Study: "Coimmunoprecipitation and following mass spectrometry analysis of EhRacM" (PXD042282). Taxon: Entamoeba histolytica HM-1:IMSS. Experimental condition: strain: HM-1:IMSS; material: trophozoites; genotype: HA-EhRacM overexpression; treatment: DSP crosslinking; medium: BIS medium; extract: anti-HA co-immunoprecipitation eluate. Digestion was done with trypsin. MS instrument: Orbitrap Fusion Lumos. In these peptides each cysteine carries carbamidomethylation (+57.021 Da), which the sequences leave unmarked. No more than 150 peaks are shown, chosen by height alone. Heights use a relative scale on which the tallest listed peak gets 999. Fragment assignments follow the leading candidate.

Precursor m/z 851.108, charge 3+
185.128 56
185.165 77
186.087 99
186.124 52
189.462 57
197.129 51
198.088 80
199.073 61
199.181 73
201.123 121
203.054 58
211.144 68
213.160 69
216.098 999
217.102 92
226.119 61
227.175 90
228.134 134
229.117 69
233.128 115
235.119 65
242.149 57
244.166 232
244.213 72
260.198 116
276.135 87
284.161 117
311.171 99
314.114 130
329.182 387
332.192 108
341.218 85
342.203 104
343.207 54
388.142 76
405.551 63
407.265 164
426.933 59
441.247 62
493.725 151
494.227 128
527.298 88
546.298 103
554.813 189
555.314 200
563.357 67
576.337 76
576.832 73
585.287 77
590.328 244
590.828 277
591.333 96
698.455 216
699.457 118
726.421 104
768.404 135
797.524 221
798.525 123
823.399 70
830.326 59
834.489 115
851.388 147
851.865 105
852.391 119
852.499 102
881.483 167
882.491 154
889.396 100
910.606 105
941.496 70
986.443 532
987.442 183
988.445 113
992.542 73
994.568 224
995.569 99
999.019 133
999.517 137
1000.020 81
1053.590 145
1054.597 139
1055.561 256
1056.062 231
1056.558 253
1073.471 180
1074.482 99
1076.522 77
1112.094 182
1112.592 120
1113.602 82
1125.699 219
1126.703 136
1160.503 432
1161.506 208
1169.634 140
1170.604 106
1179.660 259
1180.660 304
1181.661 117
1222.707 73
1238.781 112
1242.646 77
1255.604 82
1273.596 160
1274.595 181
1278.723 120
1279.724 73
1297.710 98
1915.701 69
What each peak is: 244.166: y2 +PK, 889.396: y8, 986.443: y9 +P, 493.725: y9^2, 1073.471: y10 +S, 1160.503: y11 +S, 1273.596: y12 +L, 276.135: b2 +FQ, 768.404: b6, 881.483: b7 +I, 441.247: b7^2, 994.568: b8 +I, 554.813: b9^2 +N, 1179.660: b10 +A, 590.328: b10^2, 1278.723: b11 +V, 1255.604: y12-H2O, 546.298: b9-NH3^2, 341.218: IIN internal, 494.227: y9^2 M+1, 555.314: b9^2 M+1, 590.828: b10^2 M+1, 591.333: b10^2 M+2, 882.491: b7 M+1, 987.442: y9 M+1, 988.445: y9 M+2, 995.569: b8 M+1, 1074.482: y10 M+1, 1161.506: y11 M+1, 1180.660: b10 M+1, 1181.661: b10 M+2, 1274.595: y12 M+1, 1279.724: b11 M+1
Peptide call: FQLLHEIINAVLSSPNDDETAPK (near certain, 99%)
Modifications: none; Elemental formula: C113H179N29O38; Calculated mass: 2550.2966 Da; Explained intensity: 39%; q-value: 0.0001; Protein match: Uncharacterized protein (EHI_035430, C4LXX4); Protein positions: 1665-1687; Precursor neutral mass: 2550.302 Da